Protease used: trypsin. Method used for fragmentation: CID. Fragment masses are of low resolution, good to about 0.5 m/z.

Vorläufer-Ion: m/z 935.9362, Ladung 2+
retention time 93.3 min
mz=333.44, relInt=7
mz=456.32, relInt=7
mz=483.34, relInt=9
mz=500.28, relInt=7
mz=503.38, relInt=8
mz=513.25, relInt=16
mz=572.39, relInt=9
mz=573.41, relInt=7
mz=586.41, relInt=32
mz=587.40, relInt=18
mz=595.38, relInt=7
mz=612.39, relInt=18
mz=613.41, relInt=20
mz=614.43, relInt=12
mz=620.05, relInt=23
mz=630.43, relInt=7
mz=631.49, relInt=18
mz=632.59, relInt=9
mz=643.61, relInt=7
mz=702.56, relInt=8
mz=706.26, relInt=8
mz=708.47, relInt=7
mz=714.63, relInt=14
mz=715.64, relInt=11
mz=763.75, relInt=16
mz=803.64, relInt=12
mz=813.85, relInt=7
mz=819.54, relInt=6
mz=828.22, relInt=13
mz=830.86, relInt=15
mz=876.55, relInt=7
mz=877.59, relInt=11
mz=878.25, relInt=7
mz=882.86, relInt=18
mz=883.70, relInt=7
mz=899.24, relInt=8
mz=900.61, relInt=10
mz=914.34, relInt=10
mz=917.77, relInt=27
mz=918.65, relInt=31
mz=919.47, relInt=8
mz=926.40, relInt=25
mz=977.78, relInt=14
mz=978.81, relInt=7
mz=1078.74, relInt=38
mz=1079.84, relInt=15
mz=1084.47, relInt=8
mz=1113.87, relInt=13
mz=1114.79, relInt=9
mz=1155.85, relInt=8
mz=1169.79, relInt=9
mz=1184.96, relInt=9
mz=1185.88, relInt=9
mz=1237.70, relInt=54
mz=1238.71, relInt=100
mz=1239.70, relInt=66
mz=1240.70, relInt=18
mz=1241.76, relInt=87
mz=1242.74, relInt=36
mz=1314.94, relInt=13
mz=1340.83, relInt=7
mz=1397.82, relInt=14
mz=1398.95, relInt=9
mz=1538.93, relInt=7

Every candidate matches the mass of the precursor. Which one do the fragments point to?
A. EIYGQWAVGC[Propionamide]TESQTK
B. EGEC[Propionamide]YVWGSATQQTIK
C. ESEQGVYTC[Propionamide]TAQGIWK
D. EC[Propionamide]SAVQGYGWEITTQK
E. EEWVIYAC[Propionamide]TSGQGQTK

C, ESEQGVYTC[Propionamide]TAQGIWK.

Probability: 90%
Peak identities:
y2	333.44
y5	631.49
y6	702.56
y7	803.64
y8	977.78
y9	1078.74
y10	1241.76
y11	1340.83
y12	1397.82
y13^2+	763.75
y14^2+	828.22
b6	630.43
b11	1240.70
b14	1538.93
b4-H2O	456.32
b5-H2O	513.25
b6-H2O	612.39
b6-NH3	613.41
b8-H2O	876.55
b8-NH3	877.59
y4 or a5	503.38
y5 iso1	632.59
y8 iso1	978.81
y9 iso1	1079.84
y10 iso1	1242.74
y12 iso1	1398.95